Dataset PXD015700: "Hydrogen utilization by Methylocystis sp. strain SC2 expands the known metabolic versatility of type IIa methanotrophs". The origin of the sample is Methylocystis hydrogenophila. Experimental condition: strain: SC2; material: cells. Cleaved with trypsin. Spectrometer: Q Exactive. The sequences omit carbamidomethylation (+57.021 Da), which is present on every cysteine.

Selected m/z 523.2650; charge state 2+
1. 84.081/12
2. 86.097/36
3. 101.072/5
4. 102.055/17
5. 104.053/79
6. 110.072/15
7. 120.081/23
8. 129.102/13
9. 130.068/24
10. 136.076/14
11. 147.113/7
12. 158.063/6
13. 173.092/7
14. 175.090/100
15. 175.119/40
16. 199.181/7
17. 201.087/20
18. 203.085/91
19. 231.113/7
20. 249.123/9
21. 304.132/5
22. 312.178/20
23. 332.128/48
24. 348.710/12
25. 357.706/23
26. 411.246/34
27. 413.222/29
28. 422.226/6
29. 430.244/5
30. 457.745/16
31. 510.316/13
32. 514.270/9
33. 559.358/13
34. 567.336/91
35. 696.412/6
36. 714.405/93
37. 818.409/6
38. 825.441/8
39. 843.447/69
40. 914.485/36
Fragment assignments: y1 at 175.119; y2 at 312.178; y3 at 411.246; y4 at 510.316; y5 at 567.336; y6 at 714.405; y6^2+ at 357.706; y7 at 843.447; y7^2+ at 422.226; y8 at 914.485; y8^2+ at 457.745; b2 at 203.085; b3 at 332.128; y7-H2O at 825.441; y7-H2O^2+ at 413.222; a2 at 175.090; a3 at 304.132; internal-AE-CO at 173.092; internal-AE at 201.087; E immonium at 102.055; M immonium at 104.053; H immonium at 110.072; F immonium at 120.081
Matches:
1) MAEFGVVHR (99%)
Elemental formula: C46H72N14O12S | Calculated mass: 1044.5175 Da | Explained intensity: 82% | Bond coverage: 8 of 8 | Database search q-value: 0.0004 | Neutral mass: 1044.515 Da | Stretches of unproven order: none